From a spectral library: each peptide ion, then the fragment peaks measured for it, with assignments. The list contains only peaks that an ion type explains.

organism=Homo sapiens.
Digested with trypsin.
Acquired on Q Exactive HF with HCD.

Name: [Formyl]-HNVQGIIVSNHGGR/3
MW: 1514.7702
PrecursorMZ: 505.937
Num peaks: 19
110.072 94 imm H
158.093 13 y1-NH3
166.061 30 b1
175.120 63 y1
280.104 28 b2
289.165 11 y3
363.686 16 y7^2+
379.175 13 b3
426.226 25 y4
500.259 17 p-NH3^3+
540.258 38 y5
546.252 15 b5-H2O
564.255 42 b5
605.307 100 b11-H2O^2+
627.290 64 y6
642.815 14 b12^2+
677.332 29 b6
726.375 38 y7
822.430 14 y8-NH3
ID confidence: probable